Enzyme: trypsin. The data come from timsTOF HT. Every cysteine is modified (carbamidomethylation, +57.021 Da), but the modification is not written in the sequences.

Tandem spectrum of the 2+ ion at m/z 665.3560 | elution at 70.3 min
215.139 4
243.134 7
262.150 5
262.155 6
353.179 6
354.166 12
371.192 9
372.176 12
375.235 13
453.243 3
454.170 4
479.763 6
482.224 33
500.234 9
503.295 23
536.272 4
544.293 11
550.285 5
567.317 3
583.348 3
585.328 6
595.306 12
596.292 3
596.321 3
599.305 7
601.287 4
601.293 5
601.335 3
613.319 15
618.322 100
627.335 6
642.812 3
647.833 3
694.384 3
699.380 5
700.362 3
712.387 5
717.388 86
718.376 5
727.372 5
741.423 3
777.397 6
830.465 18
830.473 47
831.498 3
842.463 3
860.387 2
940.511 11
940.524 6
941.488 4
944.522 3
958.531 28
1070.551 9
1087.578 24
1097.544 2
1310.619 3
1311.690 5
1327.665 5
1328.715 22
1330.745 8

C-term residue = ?
Arginine (R).

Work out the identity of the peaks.
262.150: y2 | 375.235: y3 | 503.295: y4 | 618.322: y5 | 717.388: y6 | 830.473: y7 | 958.531: y8 | 1087.578: y9 | 544.293: y9++ | 243.134: b2 | 372.176: b3 | 500.234: b4 | 613.319: b5 | 712.387: b6 | 601.293: y5-NH3 | 699.380: y6-H2O | 700.362: y6-NH3 | 940.524: y8-H2O | 1070.551: y9-NH3 | 354.166: b3-H2O | 482.224: b4-H2O | 595.306: b5-H2O | 596.292: b5-NH3 | 215.139: a2 | 353.179: int. LEQ-H2O | 371.192: int. LEQ

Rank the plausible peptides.
ELEQLVDQLSR (very high)

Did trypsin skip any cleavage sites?
Missed sites: 0.

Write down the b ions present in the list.
b2, b3, b4, b5 and b6.

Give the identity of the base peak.
The m/z 618.322 peak is y5, meaning the last 5 residues (DQLSR), charge 1+.

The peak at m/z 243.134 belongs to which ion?
Peak at m/z 243.134, assigned b2: the first 2 residues (EL), charge 1+.